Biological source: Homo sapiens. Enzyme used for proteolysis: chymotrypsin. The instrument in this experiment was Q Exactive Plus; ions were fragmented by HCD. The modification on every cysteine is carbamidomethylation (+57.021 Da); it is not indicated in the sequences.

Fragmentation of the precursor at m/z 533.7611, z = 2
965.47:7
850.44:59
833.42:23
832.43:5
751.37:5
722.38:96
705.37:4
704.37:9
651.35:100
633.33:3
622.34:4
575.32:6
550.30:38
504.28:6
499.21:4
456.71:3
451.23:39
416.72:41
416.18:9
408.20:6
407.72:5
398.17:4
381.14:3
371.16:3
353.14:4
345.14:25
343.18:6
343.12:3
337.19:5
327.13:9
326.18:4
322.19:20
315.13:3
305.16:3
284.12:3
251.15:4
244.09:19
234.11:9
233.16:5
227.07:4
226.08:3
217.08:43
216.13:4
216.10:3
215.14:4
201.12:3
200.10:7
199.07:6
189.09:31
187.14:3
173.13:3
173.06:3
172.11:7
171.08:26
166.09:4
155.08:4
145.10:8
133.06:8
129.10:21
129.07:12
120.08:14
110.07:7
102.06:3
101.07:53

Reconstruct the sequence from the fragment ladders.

With a charge of 2+, the precursor at m/z 533.7611 amounts to 1065.508 Da as a neutral molecule.

Reading from the C-terminal end, the y series starts at water plus a proton (19.018):
y1 166.09: +147.07 = F
y2 322.19: +156.10 = R
y3 451.23: +129.04 = E
y4 550.30: +99.07 = V
y5 651.35: +101.05 = T
y6 722.38: +71.03 = A
y7 850.44: +128.06 = Q
y8 965.47: +115.03 = D
Interval from the last y ion to the full peptide (MH+): 101.04 = T

From the N-terminus, the b series, with one proton (1.007) as its origin:
b2 217.08: +216.07 = a gap that may be D + T, or E + S (this step gives no order)
b3 345.14: +128.06 = Q
b4 416.18: +71.04 = A

Match = TDQATVERF, mass (calc.) = 1065.509 Da.

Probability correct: 99%
Marked peaks: 651.35 y5, 722.38 y6, 850.44 y7, 101.07 Imm-Q, 217.08 b2, 416.72 y7-H2O^2+, 451.23 y3, 550.30 y4, 189.09 a2, 345.14 b3, 833.42 y7-NH3, 322.19 y2, 244.09 int DQ, 120.08 Imm-F, 416.18 b4, 327.13 b3-H2O, 704.37 y6-H2O, 172.11 int QA-CO, 200.10 int QA, 965.47 y8, 199.07 b2-H2O, 832.43 y7-H2O, 326.18 y5^2+, 499.21 b5-H2O, 398.17 b4-H2O, 166.09 y1, 173.13 int TV-CO, 633.33 y5-H2O, 305.16 y2-NH3, 102.06 Imm-E, 216.10 int DQ-CO, 315.13 int DQA, 201.12 int TV